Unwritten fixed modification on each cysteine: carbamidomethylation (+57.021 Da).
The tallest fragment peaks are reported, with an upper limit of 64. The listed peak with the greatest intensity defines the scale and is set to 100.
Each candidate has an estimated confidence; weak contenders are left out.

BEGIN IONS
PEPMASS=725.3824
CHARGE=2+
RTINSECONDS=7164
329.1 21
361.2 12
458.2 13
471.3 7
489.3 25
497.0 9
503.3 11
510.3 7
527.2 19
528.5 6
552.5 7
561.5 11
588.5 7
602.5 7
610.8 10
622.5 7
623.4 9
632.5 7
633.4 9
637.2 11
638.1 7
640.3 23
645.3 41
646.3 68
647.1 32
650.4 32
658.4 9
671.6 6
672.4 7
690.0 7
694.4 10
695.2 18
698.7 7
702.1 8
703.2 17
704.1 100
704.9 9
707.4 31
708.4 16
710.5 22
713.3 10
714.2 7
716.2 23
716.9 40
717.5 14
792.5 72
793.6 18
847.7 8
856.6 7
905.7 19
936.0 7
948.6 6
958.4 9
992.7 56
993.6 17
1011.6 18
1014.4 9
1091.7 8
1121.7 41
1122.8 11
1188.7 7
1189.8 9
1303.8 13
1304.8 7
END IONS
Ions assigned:
361.2  y(3) +VDK
489.3  y(4) +K
588.5  y(5) +V
645.3  y(6) +G
792.5  y(7) +F
905.7  y(8) +I
992.7  y(9) +S
497.0  y(9)^2
1121.7  y(10) +E
561.5  y(10)^2
610.8  y(11)^2 +V
646.3  y(12)^2 +A
329.1  b(3) +(+43.01)-DAV
458.2  b(4) +E
658.4  b(6) +SI
1188.7  b(11)
1303.8  b(12) +D
471.3  y(4)-18
552.5  y(10)-18^2
527.2  b(5)-18
640.3  b(6)-18
793.6  y(7) iso1
993.6  y(9) iso1
1122.8  y(10) iso1
1304.8  b(12) iso1
Top hit: (+43.01)-DAVESIFGVKVDK 85%; alternatively other 15%
Molecular formula: C64H104N16O22; Monoisotopic mass: 1448.7511 Da; Intensity explained: 49%; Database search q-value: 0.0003; Organism: Bacillus subtilis; Order taken from the database: none

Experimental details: The sample material stems from Bacillus subtilis subsp. subtilis str. 168. Sample conditions: strain: 168 trp+; material: cells; extract: Lys-C digest; method: LTQ Orbitrap Elite, CID. The experiment used CID for fragmentation. MS2 resolution: low (0.5 m/z tolerance).